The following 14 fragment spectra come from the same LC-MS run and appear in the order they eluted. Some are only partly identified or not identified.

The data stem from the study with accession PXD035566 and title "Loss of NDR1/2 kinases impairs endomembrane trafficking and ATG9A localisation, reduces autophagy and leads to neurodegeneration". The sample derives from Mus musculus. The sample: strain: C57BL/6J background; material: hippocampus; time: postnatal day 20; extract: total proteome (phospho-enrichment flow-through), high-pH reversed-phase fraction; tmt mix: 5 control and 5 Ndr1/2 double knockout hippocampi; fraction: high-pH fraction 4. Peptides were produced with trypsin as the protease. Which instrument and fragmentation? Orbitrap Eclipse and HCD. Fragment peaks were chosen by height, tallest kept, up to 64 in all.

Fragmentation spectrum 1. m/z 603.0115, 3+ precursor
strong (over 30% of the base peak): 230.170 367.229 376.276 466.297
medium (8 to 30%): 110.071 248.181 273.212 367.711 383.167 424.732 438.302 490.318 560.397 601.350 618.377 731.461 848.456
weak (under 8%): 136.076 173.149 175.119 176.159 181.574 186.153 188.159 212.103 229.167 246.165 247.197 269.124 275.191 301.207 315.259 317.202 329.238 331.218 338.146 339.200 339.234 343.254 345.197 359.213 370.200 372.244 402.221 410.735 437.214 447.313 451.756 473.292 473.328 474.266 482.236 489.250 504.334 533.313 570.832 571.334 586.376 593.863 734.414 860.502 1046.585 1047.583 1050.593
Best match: (tmt)-HVPGGGNVQ(deam)IQNK(tmt), probability 0.99
Assigned peaks: 376.276 is y1 | 490.318 is y2 | 618.377 is y3 | 731.461 is y4 | 860.502 is y5 | 367.229 is b1 | 466.297 is b2 | 339.200 is b5++ | 734.414 is b6 | 367.711 is b6++ | 848.456 is b7 | 424.732 is b7++ | 474.266 is b8++ | 473.292 is y2-NH3 | 601.350 is y3-NH3 | 339.234 is a1 | 438.302 is a2 | 212.103 is int. PGG | 269.124 is int. PGGG | 383.167 is int. PGGGN | 482.236 is int. PGGGNV | 110.071 is immonium H | 230.170 is cleaved tag

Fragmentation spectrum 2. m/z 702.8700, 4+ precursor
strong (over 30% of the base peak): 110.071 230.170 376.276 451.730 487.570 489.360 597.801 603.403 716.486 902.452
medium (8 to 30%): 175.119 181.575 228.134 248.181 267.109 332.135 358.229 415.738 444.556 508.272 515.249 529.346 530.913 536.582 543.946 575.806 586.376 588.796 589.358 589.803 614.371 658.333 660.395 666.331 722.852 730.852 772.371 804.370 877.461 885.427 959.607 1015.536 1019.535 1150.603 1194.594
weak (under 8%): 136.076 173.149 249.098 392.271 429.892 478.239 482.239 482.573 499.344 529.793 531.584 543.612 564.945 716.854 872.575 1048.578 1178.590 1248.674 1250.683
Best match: (tmt)-TREGNDLYH(ox)EM(ox)IESGVINLK(tmt), probability 0.65
Assigned peaks: 376.276 is y1 | 489.360 is y2 | 603.403 is y3 | 716.486 is y4 | 872.575 is y6 | 959.607 is y7 | 902.452 is b6 | 451.730 is b6++ | 1015.536 is b7 | 508.272 is b7++ | 1178.590 is b8 | 589.803 is b8++ | 666.331 is b9++ | 444.556 is b9+++ | 730.852 is b10++ | 487.570 is b10+++ | 804.370 is b11++ | 536.582 is b11+++ | 586.376 is y3-NH3 | 885.427 is b6-NH3 | 1150.603 is a8 | 228.134 is int. IN | 110.071 is immonium H | 136.076 is immonium Y | 230.170 is cleaved tag

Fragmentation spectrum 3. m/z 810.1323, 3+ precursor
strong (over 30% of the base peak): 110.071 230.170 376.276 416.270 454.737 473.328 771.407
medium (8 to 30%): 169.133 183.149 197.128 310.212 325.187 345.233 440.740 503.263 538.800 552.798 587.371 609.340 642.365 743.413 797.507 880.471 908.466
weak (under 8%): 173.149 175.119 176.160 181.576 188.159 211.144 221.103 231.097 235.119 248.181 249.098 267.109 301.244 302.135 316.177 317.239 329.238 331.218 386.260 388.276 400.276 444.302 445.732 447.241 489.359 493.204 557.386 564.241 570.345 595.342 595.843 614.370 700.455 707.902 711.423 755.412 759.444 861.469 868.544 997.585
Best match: (tmt)-VAP(ox)EEHPVLLTEAPLNPK(tmt), probability 0.45
Assigned peaks: 376.276 is y1 | 473.328 is y2 | 587.371 is y3 | 700.455 is y4 | 797.507 is y5 | 868.544 is y6 | 997.585 is y7 | 329.238 is b1 | 400.276 is b2 | 642.365 is b4 | 771.407 is b5 | 908.466 is b6 | 454.737 is b6++ | 503.263 is b7++ | 552.798 is b8++ | 609.340 is b9++ | 570.345 is y3-NH3 | 445.732 is b6-H2O++ | 301.244 is a1 | 614.370 is a4 | 743.413 is a5 | 880.471 is a6 | 169.133 is int. PV-CO | 183.149 is int. PL-CO | 197.128 is int. PV | 211.144 is int. PL | 231.097 is int. TE | 235.119 is int. HP | 249.098 is int. EH-H2O | 267.109 is int. EH | 302.135 is int. TEA | 310.212 is int. PVL | 325.187 is int. PLN | 493.204 is int. EEHP | 110.071 is immonium H | 230.170 is cleaved tag

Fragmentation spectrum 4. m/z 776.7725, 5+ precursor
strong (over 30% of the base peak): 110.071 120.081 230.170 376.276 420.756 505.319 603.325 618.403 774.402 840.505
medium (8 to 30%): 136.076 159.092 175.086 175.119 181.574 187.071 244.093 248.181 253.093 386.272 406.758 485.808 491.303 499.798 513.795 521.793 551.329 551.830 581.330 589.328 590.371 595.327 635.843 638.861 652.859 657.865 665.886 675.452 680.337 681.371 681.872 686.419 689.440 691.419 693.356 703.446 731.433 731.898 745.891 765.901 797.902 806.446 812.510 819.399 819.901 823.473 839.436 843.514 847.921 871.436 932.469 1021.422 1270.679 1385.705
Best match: (tmt)-RAFVHW(ox)YVGEGM(diox)EEGEFSEAREDMAALEK(tmt), probability 0.40
Assigned peaks: 376.276 is y1 | 505.319 is y2 | 618.403 is y3 | 689.440 is y4 | 681.872 is y10++ | 386.272 is b1 | 703.446 is b4 | 840.505 is b5 | 420.756 is b5++ | 521.793 is b6++ | 603.325 is b7++ | 652.859 is b8++ | 681.371 is b9++ | 745.891 is b10++ | 774.402 is b11++ | 686.419 is b4-NH3 | 823.473 is b5-NH3 | 675.452 is a4 | 812.510 is a5 | 187.071 is int. GE | 244.093 is int. GEG | 110.071 is immonium H | 120.081 is immonium F | 136.076 is immonium Y | 159.092 is immonium W | 230.170 is cleaved tag

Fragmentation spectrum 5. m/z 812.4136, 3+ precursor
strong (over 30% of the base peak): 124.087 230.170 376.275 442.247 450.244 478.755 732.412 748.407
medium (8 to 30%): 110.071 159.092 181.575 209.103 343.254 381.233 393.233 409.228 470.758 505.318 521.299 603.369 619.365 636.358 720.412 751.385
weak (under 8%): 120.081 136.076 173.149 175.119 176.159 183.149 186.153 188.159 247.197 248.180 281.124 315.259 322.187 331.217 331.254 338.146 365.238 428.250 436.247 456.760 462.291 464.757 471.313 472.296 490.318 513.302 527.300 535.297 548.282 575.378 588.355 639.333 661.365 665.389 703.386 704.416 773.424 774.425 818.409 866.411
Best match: (tmt)-YPIEHGIITNW(ox)DDMEK(tmt), probability 0.60; (tmt)-YP(ox)IEHGIITNWDDMEK(tmt), probability 0.05; (tmt)-YPIEH(ox)GIITNWDDMEK(tmt), probability 0.05
Assigned peaks, assuming the first: 376.275 is y1 | 505.318 is y2 | 636.358 is y3 | 751.385 is y4 | 866.411 is y5 | 393.233 is b1 | 603.369 is b3 | 732.412 is b4 | 365.238 is a1 | 462.291 is a2 | 575.378 is a3 | 704.416 is a4 | 110.071 is immonium H | 136.076 is immonium Y | 159.092 is immonium W | 230.170 is cleaved tag

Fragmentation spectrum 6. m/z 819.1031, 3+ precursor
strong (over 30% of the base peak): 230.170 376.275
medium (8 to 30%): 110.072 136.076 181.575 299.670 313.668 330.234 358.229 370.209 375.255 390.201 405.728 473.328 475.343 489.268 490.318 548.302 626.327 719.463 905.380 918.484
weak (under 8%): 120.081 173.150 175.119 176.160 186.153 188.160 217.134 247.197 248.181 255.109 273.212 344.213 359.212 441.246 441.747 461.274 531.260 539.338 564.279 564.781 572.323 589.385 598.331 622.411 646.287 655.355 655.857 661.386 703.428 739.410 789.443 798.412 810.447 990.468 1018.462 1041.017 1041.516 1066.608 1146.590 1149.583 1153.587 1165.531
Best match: (tmt)-QW(kyn)LQEIDRYASENVNK(tmt), probability 0.90
Assigned peaks: 376.275 is y1 | 490.318 is y2 | 589.385 is y3 | 703.428 is y4 | 655.355 is y9++ | 358.229 is b1 | 548.302 is b2 | 661.386 is b3 | 789.443 is b4 | 918.484 is b5 | 1146.590 is b7 | 1041.017 is y15-NH3++ | 330.234 is a1 | 136.076 is immonium Y | 230.170 is cleaved tag | 655.857 is y9++ iso1 | 1041.516 is y15-NH3++ iso1

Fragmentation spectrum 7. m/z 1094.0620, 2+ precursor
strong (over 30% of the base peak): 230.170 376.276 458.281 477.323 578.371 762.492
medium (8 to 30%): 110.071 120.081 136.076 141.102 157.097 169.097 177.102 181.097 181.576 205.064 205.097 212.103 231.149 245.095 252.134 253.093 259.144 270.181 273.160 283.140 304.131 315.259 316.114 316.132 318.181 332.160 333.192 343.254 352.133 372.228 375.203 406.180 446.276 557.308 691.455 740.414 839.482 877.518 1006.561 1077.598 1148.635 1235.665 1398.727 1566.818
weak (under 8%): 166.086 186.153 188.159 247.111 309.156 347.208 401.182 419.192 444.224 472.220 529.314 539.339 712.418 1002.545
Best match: GFLGVM(ox)PAYSAAEDALTTK(tmt), probability 0.99
Assigned peaks: 376.276 is y1 | 477.323 is y2 | 578.371 is y3 | 691.455 is y4 | 762.492 is y5 | 877.518 is y6 | 1006.561 is y7 | 1077.598 is y8 | 1148.635 is y9 | 1235.665 is y10 | 1398.727 is y11 | 1566.818 is y13 | 205.097 is b2 | 318.181 is b3 | 375.203 is b4 | 557.308 is b6-CH4SO | 177.102 is a2 | 347.208 is a4 | 141.102 is int. PA-CO | 157.097 is int. GV | 169.097 is int. PA | 245.095 is int. M(ox)P | 247.111 is int. VM(ox) | 270.181 is int. LGV | 304.131 is int. GVM(ox) | 316.114 is int. AED | 316.132 is int. M(ox)PA | 332.160 is int. PAY | 401.182 is int. GVM(ox)P | 419.192 is int. PAYS | 120.081 is immonium F | 136.076 is immonium Y | 230.170 is cleaved tag

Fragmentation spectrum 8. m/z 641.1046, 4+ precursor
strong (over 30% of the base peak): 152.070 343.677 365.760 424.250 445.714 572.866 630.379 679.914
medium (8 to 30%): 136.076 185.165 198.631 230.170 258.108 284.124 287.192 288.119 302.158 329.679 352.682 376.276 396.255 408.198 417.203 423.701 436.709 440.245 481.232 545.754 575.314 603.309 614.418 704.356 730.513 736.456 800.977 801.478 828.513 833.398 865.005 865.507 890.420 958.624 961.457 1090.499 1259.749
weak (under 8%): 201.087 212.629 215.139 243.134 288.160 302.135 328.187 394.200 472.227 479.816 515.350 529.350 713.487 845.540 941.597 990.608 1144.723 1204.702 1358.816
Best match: (tmt)-GH(ox)YTEGAELVDSVLDVVRK(tmt), probability 0.65
Assigned peaks: 376.276 is y1 | 730.513 is y4 | 365.760 is y4++ | 845.540 is y5 | 958.624 is y6 | 479.816 is y6++ | 529.350 is y7++ | 1144.723 is y8 | 572.866 is y8++ | 1259.749 is y9 | 630.379 is y9++ | 1358.816 is y10 | 679.914 is y10++ | 736.456 is y11++ | 800.977 is y12++ | 865.005 is y14++ | 287.192 is b1 | 440.245 is b2 | 603.309 is b3 | 302.158 is b3++ | 704.356 is b4 | 352.682 is b4++ | 833.398 is b5 | 417.203 is b5++ | 890.420 is b6 | 445.714 is b6++ | 961.457 is b7 | 481.232 is b7++ | 1090.499 is b8 | 545.754 is b8++ | 515.350 is y2-NH3 | 614.418 is y3-NH3 | 713.487 is y4-NH3 | 828.513 is y5-NH3 | 941.597 is y6-NH3 | 343.677 is b4-H2O++ | 408.198 is b5-H2O++ | 436.709 is b6-H2O++ | 472.227 is b7-H2O++ | 575.314 is a3 | 201.087 is int. AE | 215.139 is int. EL-CO | 243.134 is int. EL | 258.108 is int. EGA | 284.124 is int. VDS-H2O | 288.119 is int. TEG | 302.135 is int. VDS | 328.187 is int. LVD | 136.076 is immonium Y | 230.170 is cleaved tag | 801.478 is y12++ iso1 | 865.507 is y14++ iso1

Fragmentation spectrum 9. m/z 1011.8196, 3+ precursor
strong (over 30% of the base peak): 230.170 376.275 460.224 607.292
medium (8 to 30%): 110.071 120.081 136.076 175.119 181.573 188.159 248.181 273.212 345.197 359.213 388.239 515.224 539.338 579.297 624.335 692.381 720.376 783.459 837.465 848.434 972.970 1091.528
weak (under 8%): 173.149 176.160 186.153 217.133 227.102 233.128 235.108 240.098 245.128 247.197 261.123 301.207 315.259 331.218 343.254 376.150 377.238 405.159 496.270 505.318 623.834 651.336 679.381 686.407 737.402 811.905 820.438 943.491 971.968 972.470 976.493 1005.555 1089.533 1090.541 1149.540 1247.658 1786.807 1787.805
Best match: (tmt)-DDFLQQN(deam)GYTPYDRFC(cam)PFYK(tmt), probability 0.90
Assigned peaks: 376.275 is y1 | 539.338 is y2 | 686.407 is y3 | 783.459 is y4 | 943.491 is y5 | 623.834 is y7++ | 971.968 is y13++ | 345.197 is b1 | 460.224 is b2 | 607.292 is b3 | 720.376 is b4 | 848.434 is b5 | 976.493 is b6 | 1091.528 is b7 | 1787.805 is b13 | 579.297 is a3 | 692.381 is a4 | 820.438 is a5 | 217.133 is int. PF-CO | 233.128 is int. PY-CO | 245.128 is int. PF | 261.123 is int. PY | 376.150 is int. PYD | 405.159 is int. FC(cam)P | 120.081 is immonium F | 136.076 is immonium Y | 230.170 is cleaved tag | 624.335 is y7++ iso1 | 972.470 is y13++ iso1 | 972.970 is y13++ iso2

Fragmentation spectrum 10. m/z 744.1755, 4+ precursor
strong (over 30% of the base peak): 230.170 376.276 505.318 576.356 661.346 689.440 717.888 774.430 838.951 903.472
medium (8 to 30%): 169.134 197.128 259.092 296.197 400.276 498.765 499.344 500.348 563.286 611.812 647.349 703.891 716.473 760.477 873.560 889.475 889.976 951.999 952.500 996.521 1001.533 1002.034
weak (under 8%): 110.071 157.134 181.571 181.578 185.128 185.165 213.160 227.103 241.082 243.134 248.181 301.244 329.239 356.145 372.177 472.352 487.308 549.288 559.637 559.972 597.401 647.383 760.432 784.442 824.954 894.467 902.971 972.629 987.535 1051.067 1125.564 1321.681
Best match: (tmt)-AW(kyn)RHPDEPVLLEEPVVLALAEK(tmt), probability 0.85
Assigned peaks: 376.276 is y1 | 505.318 is y2 | 576.356 is y3 | 689.440 is y4 | 760.477 is y5 | 873.560 is y6 | 972.629 is y7 | 647.383 is b3 | 784.442 is b4 | 996.521 is b6 | 498.765 is b6++ | 1125.564 is b7 | 563.286 is b7++ | 611.812 is b8++ | 1321.681 is b9 | 661.346 is b9++ | 717.888 is b10++ | 774.430 is b11++ | 838.951 is b12++ | 559.637 is b12+++ | 903.472 is b13++ | 951.999 is b14++ | 1001.533 is b15++ | 1051.067 is b16++ | 487.308 is y2-H2O | 894.467 is b13-H2O++ | 157.134 is int. LA-CO | 169.134 is int. PV-CO | 185.128 is int. LA | 185.165 is int. VL-CO | 197.128 is int. PV | 213.160 is int. VL | 227.103 is int. EP | 241.082 is int. EE-H2O | 243.134 is int. LE | 259.092 is int. EE | 296.197 is int. PVV | 356.145 is int. EEP | 372.177 is int. LEE | 110.071 is immonium H | 230.170 is cleaved tag | 559.972 is b12+++ iso1 | 952.500 is b14++ iso1 | 1002.034 is b15++ iso1

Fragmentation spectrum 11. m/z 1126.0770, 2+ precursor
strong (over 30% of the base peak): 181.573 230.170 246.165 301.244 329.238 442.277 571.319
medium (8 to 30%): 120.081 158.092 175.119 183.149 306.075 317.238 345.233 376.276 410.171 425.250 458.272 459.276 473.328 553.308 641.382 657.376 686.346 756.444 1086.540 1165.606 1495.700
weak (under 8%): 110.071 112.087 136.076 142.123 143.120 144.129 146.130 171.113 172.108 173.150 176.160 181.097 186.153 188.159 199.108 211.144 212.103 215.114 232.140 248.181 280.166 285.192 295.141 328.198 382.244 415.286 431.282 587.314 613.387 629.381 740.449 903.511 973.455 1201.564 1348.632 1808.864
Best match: (tmt)-VNP(ox)TVFFDITADDEPLGR, probability 0.45
Assigned peaks: 175.119 is y1 | 232.140 is y2 | 442.277 is y4 | 571.319 is y5 | 686.346 is y6 | 973.455 is y9 | 1086.540 is y10 | 1201.564 is y11 | 1348.632 is y12 | 1495.700 is y13 | 1808.864 is y16 | 329.238 is b1 | 657.376 is b4 | 756.444 is b5 | 903.511 is b6 | 1165.606 is b8 | 158.092 is y1-NH3 | 215.114 is y2-NH3 | 328.198 is y3-NH3 | 425.250 is y4-NH3 | 553.308 is y5-H2O | 301.244 is a1 | 415.286 is a2 | 629.381 is a4 | 171.113 is int. LG | 183.149 is int. PL-CO | 211.144 is int. PL | 295.141 is int. FF | 410.171 is int. FFD | 112.087 is immonium R-NH3 | 120.081 is immonium F | 230.170 is cleaved tag

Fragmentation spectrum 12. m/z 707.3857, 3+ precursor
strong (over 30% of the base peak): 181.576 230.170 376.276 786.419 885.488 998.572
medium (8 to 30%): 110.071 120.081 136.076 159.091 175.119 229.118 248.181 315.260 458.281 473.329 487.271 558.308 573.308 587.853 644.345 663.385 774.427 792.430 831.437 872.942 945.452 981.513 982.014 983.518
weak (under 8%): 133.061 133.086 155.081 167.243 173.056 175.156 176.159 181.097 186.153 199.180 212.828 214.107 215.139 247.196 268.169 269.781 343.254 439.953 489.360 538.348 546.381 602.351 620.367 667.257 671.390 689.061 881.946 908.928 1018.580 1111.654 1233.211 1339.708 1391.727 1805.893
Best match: (tmt)-LDDAWDLLREATDK(tmt) isolated at M+1, probability 0.99
Assigned peaks: 376.276 is y1 | 663.385 is y4 | 792.430 is y5 | 587.853 is y8++ | 831.437 is y12++ | 343.254 is b1 | 458.281 is b2 | 573.308 is b3 | 644.345 is b4 | 945.452 is b6 | 774.427 is y5-H2O | 315.260 is a1 | 159.091 is immonium W | 230.170 is cleaved tag

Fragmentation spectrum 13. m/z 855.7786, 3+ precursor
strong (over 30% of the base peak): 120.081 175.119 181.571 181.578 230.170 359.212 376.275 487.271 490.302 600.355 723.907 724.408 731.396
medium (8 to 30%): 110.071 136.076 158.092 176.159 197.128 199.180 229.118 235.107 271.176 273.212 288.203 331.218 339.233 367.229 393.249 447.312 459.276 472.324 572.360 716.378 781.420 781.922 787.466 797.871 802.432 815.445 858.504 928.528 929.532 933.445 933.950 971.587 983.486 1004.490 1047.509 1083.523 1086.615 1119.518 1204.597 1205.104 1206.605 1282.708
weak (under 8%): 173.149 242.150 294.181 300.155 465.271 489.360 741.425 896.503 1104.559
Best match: (tmt)-EQLMASDDFGRDLASVQ(deam)ALLR, probability 0.98
Assigned peaks: 175.119 is y1 | 288.203 is y2 | 472.324 is y4 | 787.466 is y7 | 858.504 is y8 | 971.587 is y9 | 1086.615 is y10 | 723.907 is y13++ | 781.420 is y14++ | 983.486 is y18++ | 359.212 is b1 | 487.271 is b2 | 600.355 is b3 | 731.396 is b4 | 802.432 is b5 | 1004.490 is b7 | 1119.518 is b8 | 797.871 is b12++ | 933.445 is b15++ | 1047.509 is b17++ | 158.092 is y1-NH3 | 271.176 is y2-NH3 | 1282.708 is y12-NH3 | 331.218 is a1 | 459.276 is a2 | 572.360 is a3 | 229.118 is int. DL | 242.150 is int. QL | 300.155 is int. DLA | 120.081 is immonium F | 230.170 is cleaved tag | 724.408 is y13++ iso1 | 781.922 is y14++ iso1 | 933.950 is b15++ iso1

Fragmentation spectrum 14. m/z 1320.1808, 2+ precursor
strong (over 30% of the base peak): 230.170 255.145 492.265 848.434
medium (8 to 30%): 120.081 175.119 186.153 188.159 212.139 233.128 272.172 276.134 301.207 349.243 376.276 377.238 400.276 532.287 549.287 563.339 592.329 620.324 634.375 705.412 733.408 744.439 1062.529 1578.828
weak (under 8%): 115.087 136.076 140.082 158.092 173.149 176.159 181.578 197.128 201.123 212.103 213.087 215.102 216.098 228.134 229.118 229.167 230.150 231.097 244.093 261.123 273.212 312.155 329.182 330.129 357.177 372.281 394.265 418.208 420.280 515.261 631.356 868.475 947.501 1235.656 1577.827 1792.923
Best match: (tmt)-FDGALN(deam)VDLTEFQTNLVPYPR, probability 0.99
Assigned peaks: 175.119 is y1 | 272.172 is y2 | 532.287 is y4 | 631.356 is y5 | 744.439 is y6 | 1577.827 is y13 | 377.238 is b1 | 492.265 is b2 | 549.287 is b3 | 620.324 is b4 | 733.408 is b5 | 848.434 is b6 | 947.501 is b7 | 1062.529 is b8 | 158.092 is y1-NH3 | 255.145 is y2-NH3 | 418.208 is y3-NH3 | 515.261 is y4-NH3 | 349.243 is a1 | 592.329 is a4 | 705.412 is a5 | 197.128 is int. VP | 201.123 is int. LN(deam)-CO | 213.087 is int. TE-H2O | 215.102 is int. N(deam)V | 216.098 is int. TN | 228.134 is int. NL | 229.118 is int. LN(deam) | 231.097 is int. TE | 233.128 is int. PY-CO | 244.093 is int. DGA | 261.123 is int. PY | 276.134 is int. FQ | 329.182 is int. TNL | 330.129 is int. N(deam)VD | 357.177 is int. DGAL | 120.081 is immonium F | 136.076 is immonium Y | 230.170 is cleaved tag